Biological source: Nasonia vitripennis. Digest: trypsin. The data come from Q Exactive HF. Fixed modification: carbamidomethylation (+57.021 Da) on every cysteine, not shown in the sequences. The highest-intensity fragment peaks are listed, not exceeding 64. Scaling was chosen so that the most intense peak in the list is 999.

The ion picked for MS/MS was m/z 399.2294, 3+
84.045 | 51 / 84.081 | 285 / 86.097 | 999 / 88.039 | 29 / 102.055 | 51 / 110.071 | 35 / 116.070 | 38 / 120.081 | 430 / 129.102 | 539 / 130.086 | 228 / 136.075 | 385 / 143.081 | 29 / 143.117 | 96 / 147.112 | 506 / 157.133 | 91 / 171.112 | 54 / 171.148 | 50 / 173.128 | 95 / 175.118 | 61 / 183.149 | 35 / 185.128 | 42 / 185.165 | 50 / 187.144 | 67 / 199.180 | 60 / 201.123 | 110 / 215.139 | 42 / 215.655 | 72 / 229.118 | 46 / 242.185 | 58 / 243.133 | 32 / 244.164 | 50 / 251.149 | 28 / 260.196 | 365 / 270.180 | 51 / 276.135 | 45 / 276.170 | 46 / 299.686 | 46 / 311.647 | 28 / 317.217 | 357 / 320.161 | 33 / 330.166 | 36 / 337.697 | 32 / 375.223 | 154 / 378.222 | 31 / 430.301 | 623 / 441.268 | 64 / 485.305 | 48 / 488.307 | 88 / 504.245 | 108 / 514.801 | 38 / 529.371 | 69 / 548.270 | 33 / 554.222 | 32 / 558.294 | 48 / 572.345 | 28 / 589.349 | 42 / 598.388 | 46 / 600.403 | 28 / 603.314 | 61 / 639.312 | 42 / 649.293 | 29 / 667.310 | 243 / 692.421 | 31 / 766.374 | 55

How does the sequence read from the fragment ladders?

At charge 3+, a precursor m/z of 399.2294 gives a neutral mass of 1194.666 Da.

Reading from the C-terminal end, the y series starts at water plus a proton (19.018):
y1 147.112: +128.094 = K
y2 260.196: +113.084 = L/I
y3 317.217: +57.021 = G
y4 430.301: +113.084 = L/I
y5 529.371: +99.070 = V
y6 692.421: +163.050 = Y
From the final y ion to the full peptide (MH+): 503.25 = a gap that this step does not resolve

From a start of one proton (1.007), the b ions read from the N-terminal end:
b2 276.135: +275.128 = a gap that could be F + Q, or K + M(+15.99)
b4 504.245: +228.110 = a gap that could be D + L/I, or E + V, or M + P
b5 667.310: +163.065 = Y
b6 766.374: +99.064 = V

The steps fix (275.128 Da)(228.110 Da)YVLGLK, where a mass stands for residues that they leave open. Read L as L or I.

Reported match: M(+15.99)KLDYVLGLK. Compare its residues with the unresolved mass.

275.128 = M(+15.99)K (calculated 275.130)
228.110 = LD (calculated 228.111)
Peptide mass: 1194.668 Da (calculated).

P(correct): 0.99
Labelled peaks:
  84.08 imm K-NH3
  86.10 imm L/I
  88.04 imm D
  129.10 y1-H2O+
  130.09 y1-NH3+
  136.08 imm Y
  143.12 int(LG-CO)
  147.11 y1+
  171.11 int(LG)
  201.12 int(LD-CO)
  215.66 y4++
  229.12 int(LD)
  242.19 y2-H2O+
  260.20 y2+
  270.18 int(VLG)
  276.14 b2+
  317.22 y3+
  430.30 y4+
  504.25 b4+
  529.37 y5+
  603.31 b5-CH4SO+
  639.31 a5+
  649.29 b5-H2O+
  667.31 b5+
  692.42 y6+
  766.37 b6+